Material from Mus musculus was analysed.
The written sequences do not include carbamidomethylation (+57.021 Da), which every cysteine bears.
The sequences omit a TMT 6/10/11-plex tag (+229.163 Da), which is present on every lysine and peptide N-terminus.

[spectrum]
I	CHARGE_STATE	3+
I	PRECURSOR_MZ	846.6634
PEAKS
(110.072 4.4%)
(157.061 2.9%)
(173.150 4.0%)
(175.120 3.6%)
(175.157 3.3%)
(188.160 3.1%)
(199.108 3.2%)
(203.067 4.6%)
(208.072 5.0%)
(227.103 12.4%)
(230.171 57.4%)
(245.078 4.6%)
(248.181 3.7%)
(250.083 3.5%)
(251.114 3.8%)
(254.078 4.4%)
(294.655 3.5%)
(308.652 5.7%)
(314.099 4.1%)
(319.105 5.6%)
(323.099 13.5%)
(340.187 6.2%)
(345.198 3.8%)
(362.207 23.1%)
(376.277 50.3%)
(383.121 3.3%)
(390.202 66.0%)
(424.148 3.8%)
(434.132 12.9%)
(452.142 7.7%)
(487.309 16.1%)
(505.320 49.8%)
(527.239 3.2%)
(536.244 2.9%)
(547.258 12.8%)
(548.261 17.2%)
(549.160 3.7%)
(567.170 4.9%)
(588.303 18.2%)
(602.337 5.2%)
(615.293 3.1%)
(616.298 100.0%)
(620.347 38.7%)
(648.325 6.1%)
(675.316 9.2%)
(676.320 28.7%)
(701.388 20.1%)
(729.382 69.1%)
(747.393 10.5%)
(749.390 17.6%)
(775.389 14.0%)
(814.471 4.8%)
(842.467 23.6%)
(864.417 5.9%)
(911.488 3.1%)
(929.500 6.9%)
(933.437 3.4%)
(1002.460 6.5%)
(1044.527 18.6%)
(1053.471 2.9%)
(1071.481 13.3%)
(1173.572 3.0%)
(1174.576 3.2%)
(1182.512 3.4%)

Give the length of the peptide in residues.
Number of residues: 16.

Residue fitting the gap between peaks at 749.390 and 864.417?
Here the gap is 115.027, a match for aspartate (D) with its residue mass of 115.027.

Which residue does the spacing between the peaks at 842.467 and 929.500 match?
The separation is 87.033, consistent with serine (S) at residue mass 87.032.

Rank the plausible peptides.
CPEILSDES[+79.9663]S[+79.9663]S[+79.9663]DEDEK
Match confidence: confident, 99%
Competing matches: nothing close

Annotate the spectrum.
- y1, 376.28
- y2, 505.32
- y3, 620.35
- y4, 749.39
- y5, 864.42
- b1, 390.20
- b3, 616.30
- b4, 729.38
- b5, 842.47
- b6, 929.50
- b7, 1044.53
- b8, 1173.57
- y2-H2O, 487.31
- y3-H2O, 602.34
- y6-H3PO4, 933.44
- b6-H2O, 911.49
- a1, 362.21
- a3, 588.30
- a4, 701.39
- a5, 814.47
- internal PE-CO, 199.11
- internal SD, 203.07
- internal PE, 227.10
- internal DE, 245.08
- internal PEI, 340.19
- tag ion, 230.17
- b8 iso1, 1174.58

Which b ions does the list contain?
b1, b3, b4, b5, b6, b7 and b8.

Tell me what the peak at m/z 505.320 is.
mz=505.320; ion=y2; description=the last 2 residues (EK), charge 1+

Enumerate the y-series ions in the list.
y1, y2, y3, y4 and y5.

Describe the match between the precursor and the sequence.
Error in ppm: +2.8 (calculated m/z 846.6610).